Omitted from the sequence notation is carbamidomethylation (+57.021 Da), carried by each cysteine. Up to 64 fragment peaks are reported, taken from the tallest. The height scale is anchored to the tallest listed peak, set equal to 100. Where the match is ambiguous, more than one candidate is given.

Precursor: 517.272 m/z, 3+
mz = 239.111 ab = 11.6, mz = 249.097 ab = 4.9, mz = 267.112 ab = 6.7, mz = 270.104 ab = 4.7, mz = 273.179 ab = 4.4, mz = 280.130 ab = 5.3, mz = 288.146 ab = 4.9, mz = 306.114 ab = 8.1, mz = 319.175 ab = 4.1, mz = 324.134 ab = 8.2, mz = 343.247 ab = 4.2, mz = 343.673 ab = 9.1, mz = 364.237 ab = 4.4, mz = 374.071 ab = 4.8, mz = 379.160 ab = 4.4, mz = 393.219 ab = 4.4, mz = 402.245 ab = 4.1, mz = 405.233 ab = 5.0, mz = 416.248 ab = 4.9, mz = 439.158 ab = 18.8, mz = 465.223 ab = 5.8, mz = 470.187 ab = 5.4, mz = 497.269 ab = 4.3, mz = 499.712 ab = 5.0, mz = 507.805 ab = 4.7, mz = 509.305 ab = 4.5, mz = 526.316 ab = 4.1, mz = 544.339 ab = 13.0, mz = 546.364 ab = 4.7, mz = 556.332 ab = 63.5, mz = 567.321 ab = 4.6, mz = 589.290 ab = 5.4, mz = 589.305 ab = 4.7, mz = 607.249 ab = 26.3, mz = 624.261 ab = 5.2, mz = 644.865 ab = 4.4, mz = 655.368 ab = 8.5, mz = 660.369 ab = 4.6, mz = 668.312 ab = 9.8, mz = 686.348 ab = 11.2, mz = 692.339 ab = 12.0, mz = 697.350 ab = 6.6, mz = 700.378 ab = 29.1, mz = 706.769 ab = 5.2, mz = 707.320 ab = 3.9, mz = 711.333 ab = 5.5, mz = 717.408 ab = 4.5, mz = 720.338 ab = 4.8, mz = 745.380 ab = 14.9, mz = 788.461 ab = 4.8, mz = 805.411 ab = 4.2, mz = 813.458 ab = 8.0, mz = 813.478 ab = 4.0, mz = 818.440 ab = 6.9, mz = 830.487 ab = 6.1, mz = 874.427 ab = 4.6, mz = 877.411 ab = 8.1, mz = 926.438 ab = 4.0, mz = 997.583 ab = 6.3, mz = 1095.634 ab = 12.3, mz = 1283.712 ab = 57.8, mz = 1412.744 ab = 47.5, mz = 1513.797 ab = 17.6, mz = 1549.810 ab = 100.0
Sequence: HEGDPALLGDTIRR (99%)
Modified residues: none; Elemental formula: C65H108N22O22; From protein: AraC-family transcriptional regulator (CCNA_02611, A0A0H3CCK2); Protein positions: 158-171; Residues whose order the peaks leave open: T11-R14
Labelled peaks: 239.111 [a2+]; 249.097 [b2-H2O+]; 267.112 [b2+]; 273.179 [y4++]; 306.114 [b3-H2O+]; 324.134 [b3+]; 439.158 [b4+]; 507.805 [y9++]; 556.332 [y10++]; 607.249 [b6+]; 660.369 [y5+]; 692.339 [a7+]; 700.378 [y6-NH3+]; 717.408 [y6+]; 720.338 [b7+]; 813.458 [y7-NH3+]; 830.487 [y7+]; 997.583 [y9-NH3+]; 1283.712 [y12+]; 1412.744 [y13+]; 1549.810 [p+]

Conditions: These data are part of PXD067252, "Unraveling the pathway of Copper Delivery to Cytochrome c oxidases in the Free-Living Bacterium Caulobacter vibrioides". Sample species: Caulobacter vibrioides NA1000. Conditions of this sample: strain: NA1000; material: whole cells. Proteins were proteolysed with trypsin. The peptides were measured on timsTOF Pro.